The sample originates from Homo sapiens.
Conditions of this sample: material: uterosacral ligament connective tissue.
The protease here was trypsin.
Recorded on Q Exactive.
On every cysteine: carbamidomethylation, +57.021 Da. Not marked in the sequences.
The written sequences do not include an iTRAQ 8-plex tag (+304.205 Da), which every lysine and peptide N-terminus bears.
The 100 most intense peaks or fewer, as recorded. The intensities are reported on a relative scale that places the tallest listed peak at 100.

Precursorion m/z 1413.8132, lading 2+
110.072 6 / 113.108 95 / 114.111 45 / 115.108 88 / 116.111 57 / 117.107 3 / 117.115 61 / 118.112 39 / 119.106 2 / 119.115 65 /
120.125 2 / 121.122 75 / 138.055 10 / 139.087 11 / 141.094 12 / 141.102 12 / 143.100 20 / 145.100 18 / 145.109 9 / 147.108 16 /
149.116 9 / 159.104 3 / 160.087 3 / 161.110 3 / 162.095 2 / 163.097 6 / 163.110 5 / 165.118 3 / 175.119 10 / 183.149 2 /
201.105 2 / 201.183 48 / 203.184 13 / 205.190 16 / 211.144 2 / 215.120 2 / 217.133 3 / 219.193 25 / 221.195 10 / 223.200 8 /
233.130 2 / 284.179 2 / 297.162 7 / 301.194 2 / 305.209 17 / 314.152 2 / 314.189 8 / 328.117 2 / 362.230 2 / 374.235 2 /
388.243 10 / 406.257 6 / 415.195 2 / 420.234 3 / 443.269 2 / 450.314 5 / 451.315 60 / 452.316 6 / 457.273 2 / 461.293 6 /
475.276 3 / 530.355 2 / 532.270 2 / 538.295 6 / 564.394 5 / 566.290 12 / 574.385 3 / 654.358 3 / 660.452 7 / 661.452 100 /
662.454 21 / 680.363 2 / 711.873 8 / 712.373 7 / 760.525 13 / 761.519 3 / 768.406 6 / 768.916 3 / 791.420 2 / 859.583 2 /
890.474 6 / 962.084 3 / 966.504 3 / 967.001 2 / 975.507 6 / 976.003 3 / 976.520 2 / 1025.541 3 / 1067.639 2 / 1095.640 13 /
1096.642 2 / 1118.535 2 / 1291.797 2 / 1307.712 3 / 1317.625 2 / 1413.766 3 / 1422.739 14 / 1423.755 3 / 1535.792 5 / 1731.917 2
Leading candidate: TCPKPDDLPFSTVVPLK
Assignment confidence: near certain
Next best: none in contention
Modifications: only the fixed ones | Chemical formula: C108[13C]21H212N29[15N]3O35S | Calculated mass: 2825.6129 Da | Error: -0.4 ppm | Matched intensity: 67% | Cleavages seen: 12 of 16 | Protein: Beta-2-glycoprotein 1 (APOH, P02749) | Location: 22-38 | Species: Homo sapiens | Precursor neutral mass: 2825.612 Da
Explained peaks:
113.108 reporter
114.111 reporter
115.108 reporter
116.111 reporter
117.107 reporter
117.115 reporter
118.112 reporter
119.106 reporter
119.115 reporter
121.122 reporter
305.209 cleaved tag
406.257 b1
451.315 y1
452.316 y1+i
532.270 internal PFSTV
538.295 a2
564.394 y2
566.290 b2
661.452 y3
662.454 y3+i
760.525 y4
768.406 b8^2
859.583 y5
890.474 b10^2
975.507 b12-18^2
976.003 b12-18^2+i
1025.541 b13-17^2
1067.639 a4
1095.640 b4
1096.642 b4+i
1291.797 y9
1307.712 b6
1422.739 b7